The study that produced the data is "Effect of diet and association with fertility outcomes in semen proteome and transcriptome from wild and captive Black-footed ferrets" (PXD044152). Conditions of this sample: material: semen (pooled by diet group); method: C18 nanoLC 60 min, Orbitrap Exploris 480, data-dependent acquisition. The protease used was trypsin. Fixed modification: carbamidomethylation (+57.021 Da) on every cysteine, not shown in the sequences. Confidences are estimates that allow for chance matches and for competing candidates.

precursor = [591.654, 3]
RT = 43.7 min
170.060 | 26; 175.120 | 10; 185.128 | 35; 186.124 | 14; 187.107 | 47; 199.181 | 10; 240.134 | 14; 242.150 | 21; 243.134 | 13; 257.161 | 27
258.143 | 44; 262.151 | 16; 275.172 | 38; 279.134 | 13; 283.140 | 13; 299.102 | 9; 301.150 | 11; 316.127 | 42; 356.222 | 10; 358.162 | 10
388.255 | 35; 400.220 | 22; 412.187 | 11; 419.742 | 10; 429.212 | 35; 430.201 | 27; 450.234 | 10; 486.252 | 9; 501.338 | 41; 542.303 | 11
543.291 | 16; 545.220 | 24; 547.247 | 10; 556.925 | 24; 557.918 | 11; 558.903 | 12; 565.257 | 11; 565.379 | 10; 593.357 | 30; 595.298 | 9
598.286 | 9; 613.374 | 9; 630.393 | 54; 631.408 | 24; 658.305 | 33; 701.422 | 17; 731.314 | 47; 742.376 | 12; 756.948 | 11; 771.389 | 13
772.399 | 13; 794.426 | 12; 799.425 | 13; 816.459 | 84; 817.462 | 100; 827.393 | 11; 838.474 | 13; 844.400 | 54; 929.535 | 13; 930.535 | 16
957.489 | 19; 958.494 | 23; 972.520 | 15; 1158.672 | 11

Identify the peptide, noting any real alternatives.
SVDGKEDLIWELLQK
Match confidence: 99%
Other candidates: none close

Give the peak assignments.
- y(2), 275.172
- y(3), 388.255
- y(4), 501.338
- y(6), 816.459
- y(7), 929.535
- b(2), 187.107
- b(7), 731.314
- b(8), 844.400
- b(9), 957.489
- y(2)-H2O, 257.161
- y(2)-NH3, 258.143
- y(6)-NH3, 799.425
- y(6)-NH3^2, 400.220
- b(6)-H2O, 598.286
- internal-DGK, 301.150
- internal-EDL, 358.162
- internal-IWE, 429.212
- internal-KEDL, 486.252
- b(9) M+1, 958.494

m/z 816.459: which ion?
The identity of the m/z 816.459 peak is y(6): the last 6 residues (WELLQK), charge 1+.

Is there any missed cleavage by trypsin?
The peptide has 1, after K5.

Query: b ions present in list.
b2, b7, b8 and b9.